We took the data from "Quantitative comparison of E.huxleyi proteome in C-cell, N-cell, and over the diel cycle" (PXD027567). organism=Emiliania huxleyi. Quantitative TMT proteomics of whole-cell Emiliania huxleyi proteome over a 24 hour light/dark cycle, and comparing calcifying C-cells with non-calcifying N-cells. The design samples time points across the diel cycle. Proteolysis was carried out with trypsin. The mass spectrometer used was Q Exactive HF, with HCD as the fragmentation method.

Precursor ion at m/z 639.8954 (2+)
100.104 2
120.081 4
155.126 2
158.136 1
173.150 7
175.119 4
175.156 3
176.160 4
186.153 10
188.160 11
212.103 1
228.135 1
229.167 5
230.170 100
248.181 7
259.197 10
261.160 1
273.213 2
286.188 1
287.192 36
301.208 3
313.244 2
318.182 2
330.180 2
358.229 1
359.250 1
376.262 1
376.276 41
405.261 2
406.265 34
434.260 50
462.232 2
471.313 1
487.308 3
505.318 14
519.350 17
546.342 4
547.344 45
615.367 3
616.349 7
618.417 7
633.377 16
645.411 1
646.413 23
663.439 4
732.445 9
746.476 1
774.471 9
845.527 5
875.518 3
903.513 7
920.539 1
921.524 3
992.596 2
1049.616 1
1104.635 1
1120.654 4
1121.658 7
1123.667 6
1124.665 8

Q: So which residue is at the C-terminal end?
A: K (lysine).

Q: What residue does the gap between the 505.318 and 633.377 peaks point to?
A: The step is 128.059; glutamine (Q) has residue mass 128.059 and matches it.

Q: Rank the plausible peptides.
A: [TMT6plex]-GFLVQEK[TMT6plex]
How sure: 0.99

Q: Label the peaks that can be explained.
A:
- 120.081: immonium F
- 228.135: VQ internal
- 230.170: cleaved tag
- 259.197: a1+
- 261.160: FL internal
- 287.192: b1+
- 359.250: y1-NH3+
- 376.276: y1+
- 406.265: a2+
- 434.260: b2+
- 487.308: y2-H2O+
- 505.318: y2+
- 519.350: a3+
- 547.344: b3+
- 615.367: y3-H2O+
- 616.349: y3-NH3+
- 618.417: a4+
- 633.377: y3+
- 646.413: b4+
- 732.445: y4+
- 746.476: a5+
- 774.471: b5+
- 845.527: y5+
- 875.518: a6+
- 903.513: b6+
- 992.596: y6+

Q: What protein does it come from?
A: Light harvesting protein (Lhcf75, R1EFU9), residues 92 to 98; the same sequence is also encoded elsewhere (other genes: 1).

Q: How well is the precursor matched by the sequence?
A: m/z calculated: 639.8947. Resulting error: +1.0 ppm.